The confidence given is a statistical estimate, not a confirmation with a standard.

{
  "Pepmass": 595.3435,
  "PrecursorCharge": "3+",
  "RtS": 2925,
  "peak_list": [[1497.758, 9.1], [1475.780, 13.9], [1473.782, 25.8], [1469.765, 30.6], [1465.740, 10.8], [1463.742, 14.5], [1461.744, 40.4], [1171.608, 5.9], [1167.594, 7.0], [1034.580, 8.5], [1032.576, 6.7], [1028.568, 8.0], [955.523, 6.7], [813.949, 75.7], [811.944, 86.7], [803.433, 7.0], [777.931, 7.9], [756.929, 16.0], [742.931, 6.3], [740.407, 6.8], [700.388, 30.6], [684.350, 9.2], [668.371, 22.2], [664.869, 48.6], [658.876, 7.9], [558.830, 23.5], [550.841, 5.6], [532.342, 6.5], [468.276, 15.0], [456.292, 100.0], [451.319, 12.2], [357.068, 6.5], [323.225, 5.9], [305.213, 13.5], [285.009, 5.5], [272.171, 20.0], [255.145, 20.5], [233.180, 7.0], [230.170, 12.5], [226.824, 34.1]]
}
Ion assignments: 272.171 y2 +PR | 456.292 y4 +AI | 668.371 y6 +PD | 550.841 y7^2 +K(tmtpro) | 658.876 y9^2 +SE | 468.276 b1 +(tmtpro)-Y | 684.350 b3 +SE | 558.830 b4^2 +K(tmtpro) | 664.869 b6^2 +PD | 700.388 b7^2 +A | 756.929 b8^2 +I | 255.145 y2-NH3 | 305.213 whole tag
Ranked matches: {"(tmtpro)-YSEK(tmtpro)PDAIPR": "almost certain, 99%"}
Modifications: a TMTpro tag on the N-terminus and a TMTpro tag on K4; Elemental formula: C68[13C]14H132N16[15N]4O23; Explained intensity: 42%; Cleavages seen: 6 of 9; Source protein: Putative cyclic beta-1,2-glucan modification protein (Bd1673, Q6MMF9); Order taken from the database: S2-E3, P5-D6, P9-R10

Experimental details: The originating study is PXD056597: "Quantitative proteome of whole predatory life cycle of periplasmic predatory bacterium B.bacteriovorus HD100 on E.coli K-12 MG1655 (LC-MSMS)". The analysed material came from Bdellovibrio bacteriovorus HD100. Experimental condition: strain: HD100 and K-12 MG1655; material: cell pellet; genotype: wild type; medium: Ca/HEPES buffer. The proteins had been digested by trypsin. The peptides were measured on Orbitrap Fusion Lumos.